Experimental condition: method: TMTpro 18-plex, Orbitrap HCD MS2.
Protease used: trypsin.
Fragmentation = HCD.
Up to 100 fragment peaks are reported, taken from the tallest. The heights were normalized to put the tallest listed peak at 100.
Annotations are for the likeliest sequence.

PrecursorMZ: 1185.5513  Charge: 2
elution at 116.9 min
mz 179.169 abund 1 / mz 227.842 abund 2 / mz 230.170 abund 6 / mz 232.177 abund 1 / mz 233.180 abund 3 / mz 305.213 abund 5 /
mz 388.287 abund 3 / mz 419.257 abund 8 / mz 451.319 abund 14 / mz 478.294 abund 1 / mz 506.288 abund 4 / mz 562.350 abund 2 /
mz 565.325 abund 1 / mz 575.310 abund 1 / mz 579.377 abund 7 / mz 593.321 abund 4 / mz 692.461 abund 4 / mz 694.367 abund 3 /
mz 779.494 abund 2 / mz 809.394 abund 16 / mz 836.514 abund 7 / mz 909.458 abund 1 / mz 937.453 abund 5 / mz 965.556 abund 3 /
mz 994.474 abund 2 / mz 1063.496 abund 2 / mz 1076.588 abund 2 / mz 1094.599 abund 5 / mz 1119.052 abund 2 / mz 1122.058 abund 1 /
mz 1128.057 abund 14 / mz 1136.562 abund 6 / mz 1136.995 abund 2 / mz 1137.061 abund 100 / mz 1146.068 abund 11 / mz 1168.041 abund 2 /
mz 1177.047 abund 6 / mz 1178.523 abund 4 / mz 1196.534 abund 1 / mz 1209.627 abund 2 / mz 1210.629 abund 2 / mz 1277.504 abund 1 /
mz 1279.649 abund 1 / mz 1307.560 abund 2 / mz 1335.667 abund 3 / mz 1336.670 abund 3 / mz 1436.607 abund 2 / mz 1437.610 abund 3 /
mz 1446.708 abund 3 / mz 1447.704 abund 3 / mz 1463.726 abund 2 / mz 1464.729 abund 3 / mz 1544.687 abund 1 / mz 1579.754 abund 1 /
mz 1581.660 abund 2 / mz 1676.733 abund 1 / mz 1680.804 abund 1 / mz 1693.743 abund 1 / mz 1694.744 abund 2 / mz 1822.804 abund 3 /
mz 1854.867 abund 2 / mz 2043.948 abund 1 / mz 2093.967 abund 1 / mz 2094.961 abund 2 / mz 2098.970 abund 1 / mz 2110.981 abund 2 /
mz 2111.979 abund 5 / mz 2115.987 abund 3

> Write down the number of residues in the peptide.
A total of 16 residues.

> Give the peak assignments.
451.32 y1 +K[TMTpro]
579.38 y2 +Q
692.46 y3 +L
779.49 y4 +S
836.51 y5 +G
965.56 y6 +E
1094.60 y7 +E
1209.63 y8 +D
1676.73 y12
419.26 b1 +[TMTpro]-N
506.29 b2 +S
593.32 b3 +S
694.37 b4 +T
809.39 b5 +D
937.45 b6 +Q
994.47 b7 +G
562.35 y2-NH3
1076.59 y7-H2O
1335.67 y10-H3PO4
1463.73 y11-H3PO4
1544.69 y11-NH3
575.31 b3-H2O
1063.50 b8-H3PO4
1178.52 b9-H3PO4
1307.56 b10-H3PO4
1436.61 b11-H3PO4
1693.74 b14-H3PO4
478.29 a2
565.33 a3
909.46 a6
1136.56 p-H3PO4++
1177.05 p-NH3++
305.21 intact tag
1210.63 y8 iso1
1336.67 y10-H3PO4 iso1
1437.61 b11-H3PO4 iso1
1694.74 b14-H3PO4 iso1

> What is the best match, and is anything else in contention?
{"[TMTpro]-NSSTDQGS[Phospho]DEEGSLQK[TMTpro]": "99%"}

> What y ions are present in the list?
y1, y2, y3, y4, y5, y6, y7, y8 and y12.

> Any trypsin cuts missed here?
No, none.

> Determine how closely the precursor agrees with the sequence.
m/z calculated: 1185.5513. Resulting error: 0.0 ppm.

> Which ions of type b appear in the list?
b1, b2, b3, b4, b5, b6 and b7.